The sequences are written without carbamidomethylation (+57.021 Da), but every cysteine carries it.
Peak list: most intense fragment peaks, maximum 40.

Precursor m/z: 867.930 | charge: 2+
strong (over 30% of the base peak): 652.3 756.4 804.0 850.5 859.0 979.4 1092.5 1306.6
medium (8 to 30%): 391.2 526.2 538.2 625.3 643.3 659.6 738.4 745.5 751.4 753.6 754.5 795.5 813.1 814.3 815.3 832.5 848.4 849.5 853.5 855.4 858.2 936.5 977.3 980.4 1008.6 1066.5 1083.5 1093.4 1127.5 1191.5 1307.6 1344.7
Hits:
1. IDTVDVLNNVNFDEK: near certain, 99%
Calculated mass: 1733.8472 Da
Bonds covered: 8 of 14
Protein's organism: Magallana gigas
Fragment annotation: 391.2 y(3), 526.2 b(5)-H2O, 538.2 y(4), 625.3 b(6)-H2O, 643.3 b(6), 652.3 y(5), 738.4 b(7)-H2O, 751.4 y(6), 756.4 b(7), 848.4 y(7)-NH3, 853.5 b(8)-NH3, 859.0 p-H2O^2, 979.4 y(8), 980.4 y(8) iso1, 1066.5 b(10)-NH3, 1083.5 b(10), 1092.5 y(9), 1093.4 y(9) iso1, 1191.5 y(10), 1306.6 y(11), 1307.6 y(11) iso1, 1344.7 b(12)

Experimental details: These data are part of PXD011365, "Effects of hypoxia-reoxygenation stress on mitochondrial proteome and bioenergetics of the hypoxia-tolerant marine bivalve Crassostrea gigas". Derived from Magallana gigas. Experimental condition: material: gill mitochondria; extract: phosphoprotein-enriched mitochondrial proteins. Proteins were proteolysed with trypsin. Fragments were measured at unit resolution, so match them within 0.5 m/z.